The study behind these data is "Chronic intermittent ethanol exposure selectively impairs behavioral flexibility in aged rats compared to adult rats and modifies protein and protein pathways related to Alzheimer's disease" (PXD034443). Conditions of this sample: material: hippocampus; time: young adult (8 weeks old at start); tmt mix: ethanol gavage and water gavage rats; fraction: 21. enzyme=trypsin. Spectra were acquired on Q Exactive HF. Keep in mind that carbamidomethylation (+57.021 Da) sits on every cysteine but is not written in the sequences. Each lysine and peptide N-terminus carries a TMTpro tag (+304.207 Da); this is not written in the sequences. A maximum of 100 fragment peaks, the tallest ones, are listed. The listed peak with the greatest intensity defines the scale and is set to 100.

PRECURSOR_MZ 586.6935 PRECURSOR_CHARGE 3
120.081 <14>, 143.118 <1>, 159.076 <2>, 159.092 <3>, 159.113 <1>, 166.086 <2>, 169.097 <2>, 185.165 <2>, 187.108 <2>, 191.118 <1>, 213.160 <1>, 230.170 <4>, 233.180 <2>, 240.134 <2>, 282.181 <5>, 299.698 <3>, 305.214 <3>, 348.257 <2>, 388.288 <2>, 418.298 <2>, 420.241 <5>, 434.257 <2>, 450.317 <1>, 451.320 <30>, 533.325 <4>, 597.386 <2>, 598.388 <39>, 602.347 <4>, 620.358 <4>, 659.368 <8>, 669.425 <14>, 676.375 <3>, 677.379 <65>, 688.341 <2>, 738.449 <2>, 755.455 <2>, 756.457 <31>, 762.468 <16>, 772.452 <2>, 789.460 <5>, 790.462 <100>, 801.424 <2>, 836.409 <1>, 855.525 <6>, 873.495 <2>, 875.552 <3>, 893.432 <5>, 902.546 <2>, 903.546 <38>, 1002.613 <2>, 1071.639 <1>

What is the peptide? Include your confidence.
DLSGLLVSAFK
Assignment confidence: near certain, 99%

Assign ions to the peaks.
451.320 y1, 598.388 y2, 299.698 y2++, 669.425 y3, 756.457 y4, 855.525 y5, 420.241 b1, 533.325 b2, 620.358 b3, 677.379 b4, 790.462 b5, 903.546 b6, 1002.613 b7, 738.449 y4-H2O, 602.347 b3-H2O, 659.368 b4-H2O, 772.452 b5-H2O, 1071.639 b8-H2O, 762.468 a5, 875.552 a6, 159.076 int. SA, 159.113 int. VS-CO, 169.097 int. VS-H2O, 185.165 int. LV-CO, 187.108 int. VS, 213.160 int. LV, 120.081 imm. F, 305.214 whole tag

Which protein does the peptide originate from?
Lysosomal-trafficking regulator (Lyst, A0A8I6B436), residues 515 to 525 (other genes whose proteins hold it: 2).

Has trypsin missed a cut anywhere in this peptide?
No missed sites.